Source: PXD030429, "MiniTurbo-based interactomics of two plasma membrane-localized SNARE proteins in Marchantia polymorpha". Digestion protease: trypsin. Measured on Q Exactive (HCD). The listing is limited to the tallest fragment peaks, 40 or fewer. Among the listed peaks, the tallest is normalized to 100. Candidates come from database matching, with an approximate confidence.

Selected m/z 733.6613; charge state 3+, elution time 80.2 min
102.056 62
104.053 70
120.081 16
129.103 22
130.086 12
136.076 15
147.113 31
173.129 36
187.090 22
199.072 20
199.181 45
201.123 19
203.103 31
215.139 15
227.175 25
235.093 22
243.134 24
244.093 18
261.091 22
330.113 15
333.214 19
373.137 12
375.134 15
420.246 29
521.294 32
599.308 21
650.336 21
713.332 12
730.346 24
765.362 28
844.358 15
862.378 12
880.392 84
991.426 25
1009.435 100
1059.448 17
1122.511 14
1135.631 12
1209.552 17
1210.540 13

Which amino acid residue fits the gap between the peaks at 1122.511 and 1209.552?
The spacing comes out at 87.041. That corresponds to serine (S), residue mass 87.032.

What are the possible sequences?
- ILENEMMESLEDDETSSVK (confidence 0.99)

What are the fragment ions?
147.113 (y1 +K), 333.214 (y3 +SV), 420.246 (y4 +S), 521.294 (y5 +T), 650.336 (y6 +E), 765.362 (y7 +D), 880.392 (y8 +D), 1009.435 (y9 +E), 1122.511 (y10 +L), 1209.552 (y11 +S), 227.175 (b2 +IL), 599.308 (b5 +ENE), 730.346 (b6 +M), 129.103 (y1-H2O), 130.086 (y1-NH3), 862.378 (y8-H2O), 991.426 (y9-H2O), 844.358 (b7-NH3), 1059.448 (b9-H2O), 199.181 (a2), 173.129 (internal SL-CO), 201.123 (internal SL), 215.139 (internal LE-CO), 243.134 (internal LE), 244.093 (internal EN), 261.091 (internal EM), 373.137 (internal ENE), 375.134 (internal NEM), 102.056 (immonium E), 104.053 (immonium M)

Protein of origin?
Uncharacterized protein (AXG93_938s1040, A0A176VRJ9), residues 1579 to 1597; number of other genes with the same peptide: 1.

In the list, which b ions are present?
b2, b5 and b6.